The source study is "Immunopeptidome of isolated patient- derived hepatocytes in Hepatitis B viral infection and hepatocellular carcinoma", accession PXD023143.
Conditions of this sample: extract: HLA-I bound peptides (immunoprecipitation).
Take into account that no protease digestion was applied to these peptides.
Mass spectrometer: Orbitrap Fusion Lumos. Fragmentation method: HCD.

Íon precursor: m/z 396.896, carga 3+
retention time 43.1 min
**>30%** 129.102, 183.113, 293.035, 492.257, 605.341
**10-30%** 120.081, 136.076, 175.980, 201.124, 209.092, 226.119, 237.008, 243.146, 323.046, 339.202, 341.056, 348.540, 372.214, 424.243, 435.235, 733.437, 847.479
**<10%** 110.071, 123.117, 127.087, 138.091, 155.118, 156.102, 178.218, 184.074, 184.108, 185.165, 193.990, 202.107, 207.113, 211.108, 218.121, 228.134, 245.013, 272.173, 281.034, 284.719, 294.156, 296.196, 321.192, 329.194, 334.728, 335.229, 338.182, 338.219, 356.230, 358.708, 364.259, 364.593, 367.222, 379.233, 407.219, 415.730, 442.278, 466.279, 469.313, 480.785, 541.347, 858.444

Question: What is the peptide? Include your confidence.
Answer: EVINKLGPRY
Confidence: near certain

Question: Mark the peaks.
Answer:
136.076  imm Y
201.124  a2
211.108  b2-H2O
218.121  y3^2
228.134  internal IN
243.146  internal NK
338.182  y2
356.230  internal INK
358.708  y6-NH3^2
367.222  y6^2
415.730  y7-NH3^2
424.243  y7^2
435.235  y3
469.313  internal INKL
480.785  y8^2
492.257  y4
605.341  y5
733.437  y6
847.479  y7

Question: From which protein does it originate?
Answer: WD repeat- and FYVE domain-containing protein 4 (WDFY4, Q6ZS81), residues 1250 to 1259.

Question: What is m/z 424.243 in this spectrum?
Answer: m/z 424.243 represents y7^2, namely the last 7 residues (NKLGPRY), charge 2+.